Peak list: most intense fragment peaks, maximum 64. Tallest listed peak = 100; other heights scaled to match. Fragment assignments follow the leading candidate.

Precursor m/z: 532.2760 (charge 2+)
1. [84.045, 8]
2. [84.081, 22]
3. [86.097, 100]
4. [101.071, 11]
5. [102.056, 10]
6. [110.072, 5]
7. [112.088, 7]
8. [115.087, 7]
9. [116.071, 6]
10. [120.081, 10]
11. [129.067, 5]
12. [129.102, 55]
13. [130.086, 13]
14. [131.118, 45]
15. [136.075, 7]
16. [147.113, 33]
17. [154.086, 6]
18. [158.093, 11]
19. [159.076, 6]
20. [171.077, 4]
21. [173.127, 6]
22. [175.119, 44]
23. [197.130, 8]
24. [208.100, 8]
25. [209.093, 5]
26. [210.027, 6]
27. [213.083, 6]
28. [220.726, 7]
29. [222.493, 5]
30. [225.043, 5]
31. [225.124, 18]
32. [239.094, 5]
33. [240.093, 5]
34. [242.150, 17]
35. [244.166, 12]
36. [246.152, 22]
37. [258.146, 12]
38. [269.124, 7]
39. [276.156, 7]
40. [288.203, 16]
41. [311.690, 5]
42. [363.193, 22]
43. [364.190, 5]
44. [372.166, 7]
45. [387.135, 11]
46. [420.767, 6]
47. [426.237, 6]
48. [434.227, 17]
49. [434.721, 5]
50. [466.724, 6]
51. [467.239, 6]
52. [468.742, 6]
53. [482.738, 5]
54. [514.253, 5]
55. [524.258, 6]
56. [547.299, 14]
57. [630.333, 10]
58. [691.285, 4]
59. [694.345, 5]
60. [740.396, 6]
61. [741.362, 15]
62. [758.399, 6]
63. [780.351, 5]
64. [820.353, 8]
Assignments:
* 147.113 = y1 +K
* 276.156 = y2 +E
* 363.193 = y3 +S
* 434.227 = y4 +A
* 547.299 = y5 +L
* 694.345 = y6 +M[Oxidation]
* 242.150 = b2 +LQ
* 630.333 = b5 +QM[Oxidation]L
* 129.102 = y1-H2O
* 130.086 = y1-NH3
* 258.146 = y2-H2O
* 466.724 = y8-H2O^2+
* 225.124 = b2-NH3
* 84.045 = imm. E-H2O
* 84.081 = imm. K-NH3
* 86.097 = imm. L/I
* 101.071 = imm. Q
* 102.056 = imm. E
Peptide: LQQM[Oxidation]LASEK
Posterior probability: 99%
Alternatives: none in contention
Modified residues: oxidation on M4 | Precursor mass error: -0.5 ppm | Intensity explained: 49% | Observed mass: 1062.537 Da

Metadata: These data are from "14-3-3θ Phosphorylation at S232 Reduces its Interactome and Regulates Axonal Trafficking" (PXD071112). The biological source of the sample is Mus musculus. The sample: material: cerebral cortex; genotype: 14-3-3θ S232A knock-in; sex: male; time: 3 months of age; extract: anti-14-3-3θ immunoprecipitation. Proteins were cut into peptides with trypsin. Instrument: LTQ Orbitrap Velos, HCD.